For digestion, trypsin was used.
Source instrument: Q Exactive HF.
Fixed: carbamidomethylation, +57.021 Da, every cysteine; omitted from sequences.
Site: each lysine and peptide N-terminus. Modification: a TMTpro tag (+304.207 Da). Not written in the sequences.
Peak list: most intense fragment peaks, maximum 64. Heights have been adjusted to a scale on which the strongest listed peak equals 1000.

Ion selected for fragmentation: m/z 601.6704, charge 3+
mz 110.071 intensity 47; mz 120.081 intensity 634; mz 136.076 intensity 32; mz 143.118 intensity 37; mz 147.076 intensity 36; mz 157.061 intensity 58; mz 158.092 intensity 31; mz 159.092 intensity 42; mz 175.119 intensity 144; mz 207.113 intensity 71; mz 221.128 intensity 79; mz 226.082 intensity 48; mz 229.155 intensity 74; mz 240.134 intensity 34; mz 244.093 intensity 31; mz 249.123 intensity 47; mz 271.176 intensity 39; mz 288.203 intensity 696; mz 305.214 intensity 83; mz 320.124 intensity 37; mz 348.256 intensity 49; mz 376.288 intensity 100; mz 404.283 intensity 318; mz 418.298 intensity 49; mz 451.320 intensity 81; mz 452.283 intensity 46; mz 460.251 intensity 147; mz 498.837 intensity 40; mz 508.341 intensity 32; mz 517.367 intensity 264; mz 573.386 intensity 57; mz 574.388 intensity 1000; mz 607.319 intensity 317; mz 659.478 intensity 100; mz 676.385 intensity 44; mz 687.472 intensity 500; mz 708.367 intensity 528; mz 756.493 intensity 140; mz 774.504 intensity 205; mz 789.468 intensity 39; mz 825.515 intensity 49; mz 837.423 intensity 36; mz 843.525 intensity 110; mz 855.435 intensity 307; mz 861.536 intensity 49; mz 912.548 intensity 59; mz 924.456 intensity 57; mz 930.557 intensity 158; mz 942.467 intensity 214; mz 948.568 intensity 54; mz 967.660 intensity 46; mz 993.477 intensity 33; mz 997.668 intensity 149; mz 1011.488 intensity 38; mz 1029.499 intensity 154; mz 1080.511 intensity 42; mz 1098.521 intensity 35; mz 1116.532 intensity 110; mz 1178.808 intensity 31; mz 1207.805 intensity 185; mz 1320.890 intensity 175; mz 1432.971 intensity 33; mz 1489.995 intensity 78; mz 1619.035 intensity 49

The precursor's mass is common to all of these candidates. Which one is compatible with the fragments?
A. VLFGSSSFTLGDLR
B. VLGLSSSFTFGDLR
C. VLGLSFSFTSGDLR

Answer: B (VLGLSSSFTFGDLR). b and y ions matched in the spectrum: 5 for A, 16 for B and 10 for C.

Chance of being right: 99%
What each peak is:
175.119  y1
288.203  y2
460.251  y4
607.319  y5
708.367  y6
855.435  y7
942.467  y8
1029.499  y9
1116.532  y10
404.283  b1
517.367  b2
574.388  b3
687.472  b4
774.504  b5
861.536  b6
948.568  b7
158.092  y1-NH3
271.176  y2-NH3
837.423  y7-H2O
924.456  y8-H2O
1011.488  y9-H2O
1098.521  y10-H2O
756.493  b5-H2O
843.525  b6-H2O
930.557  b7-H2O
376.288  a1
659.478  a4
221.128  internal FT-CO
249.123  internal FT
320.124  internal FGD
120.081  imm. F
305.214  tag ion